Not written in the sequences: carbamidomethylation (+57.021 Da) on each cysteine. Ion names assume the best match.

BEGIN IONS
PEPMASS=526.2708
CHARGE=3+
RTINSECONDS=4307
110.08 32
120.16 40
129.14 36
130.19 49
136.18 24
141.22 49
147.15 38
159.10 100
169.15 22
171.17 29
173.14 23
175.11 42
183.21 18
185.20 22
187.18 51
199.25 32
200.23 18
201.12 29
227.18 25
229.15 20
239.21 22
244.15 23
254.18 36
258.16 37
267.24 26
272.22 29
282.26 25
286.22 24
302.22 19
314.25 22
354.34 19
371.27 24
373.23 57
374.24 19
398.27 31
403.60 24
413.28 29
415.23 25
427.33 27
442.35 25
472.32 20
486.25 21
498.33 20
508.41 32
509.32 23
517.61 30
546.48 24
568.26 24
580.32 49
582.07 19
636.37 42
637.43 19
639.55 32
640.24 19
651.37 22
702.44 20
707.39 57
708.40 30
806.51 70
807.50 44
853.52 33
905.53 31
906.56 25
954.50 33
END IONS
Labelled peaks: 175.11 is y1, 371.27 is y3, 442.35 is y4, 636.37 is y6, 707.39 is y7, 354.34 is y7 2+, 806.51 is y8, 403.60 is y8 2+, 905.53 is y9, 546.48 is y10 2+, 582.07 is y11 2+, 639.55 is y12 2+, 415.23 is b3, 486.25 is b4, 568.26 is b10 2+, 272.22 is a2, 110.08 is Imm-H, 159.10 is Imm-W, 637.43 is y6 13C, 708.40 is y7 13C, 807.50 is y8 13C
Sequences that fit: {"[Acetyl]-AWDAWVVAGHAPVR": 0.75, "anything else": 0.25}

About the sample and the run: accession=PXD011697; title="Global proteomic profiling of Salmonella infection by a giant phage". The biological source of the sample is Salmonella phage SPN3US. Experimental condition: material: cells; medium: M9CA medium with glucose. Digestion: trypsin. Instrument = Orbitrap Fusion Lumos. Fragment tolerance: 0.5 m/z.